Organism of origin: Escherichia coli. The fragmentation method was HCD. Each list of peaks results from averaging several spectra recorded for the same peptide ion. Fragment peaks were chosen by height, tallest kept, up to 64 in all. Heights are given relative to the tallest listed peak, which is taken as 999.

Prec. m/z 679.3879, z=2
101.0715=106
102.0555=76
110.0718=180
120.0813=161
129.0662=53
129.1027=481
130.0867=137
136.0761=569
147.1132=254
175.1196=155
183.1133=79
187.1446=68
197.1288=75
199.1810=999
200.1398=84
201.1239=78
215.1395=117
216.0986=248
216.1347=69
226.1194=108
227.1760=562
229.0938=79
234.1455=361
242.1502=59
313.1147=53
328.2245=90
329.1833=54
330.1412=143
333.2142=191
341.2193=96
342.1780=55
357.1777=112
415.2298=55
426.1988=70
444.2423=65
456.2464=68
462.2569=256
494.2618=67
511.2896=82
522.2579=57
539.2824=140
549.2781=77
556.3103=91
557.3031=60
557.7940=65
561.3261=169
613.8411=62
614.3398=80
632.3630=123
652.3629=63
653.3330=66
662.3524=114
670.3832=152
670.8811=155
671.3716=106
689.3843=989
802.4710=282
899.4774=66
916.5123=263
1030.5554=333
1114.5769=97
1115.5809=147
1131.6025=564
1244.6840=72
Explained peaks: [(147.1132, "y1"), (234.1455, "y2"), (333.2142, "y3"), (462.2569, "y4"), (561.3261, "y5"), (632.3630, "y6"), (689.3843, "y7"), (802.4710, "y8"), (916.5123, "y9"), (1030.5554, "y10"), (1131.6025, "y11"), (1244.6840, "y12"), (227.1760, "b2"), (328.2245, "b3"), (556.3103, "b5"), (129.1027, "y1-H2O"), (130.0867, "y1-NH3"), (216.1347, "y2-H2O"), (444.2423, "y4-H2O"), (671.3716, "y7-H2O"), (899.4774, "y9-NH3"), (1114.5769, "y11-NH3"), (557.3031, "y11-H2O++"), (557.7940, "y11-NH3++"), (613.8411, "y12-H2O++"), (539.2824, "b5-NH3"), (652.3629, "b6-NH3"), (199.1810, "a2"), (670.3832, "prec-H2O++"), (670.8811, "prec-NH3++"), (101.0715, "internal GA-CO"), (129.0662, "internal GA"), (187.1446, "internal LT-CO"), (197.1288, "internal LT-H2O"), (215.1395, "internal LT"), (216.0986, "internal TN"), (229.0938, "internal NN"), (242.1502, "internal LGA"), (329.1833, "internal LTN"), (330.1412, "internal TNN"), (341.2193, "internal LGAV"), (342.1780, "internal NNL"), (357.1777, "internal GAVE"), (102.0555, "immonium E"), (614.3398, "y12-H2O++ isotope")]
Sequence: ILTNNLGAVEVSK [confident]
Monoisotopic mass: 1356.7613 Da
Explained intensity: 79%
Stretches of unproven order: none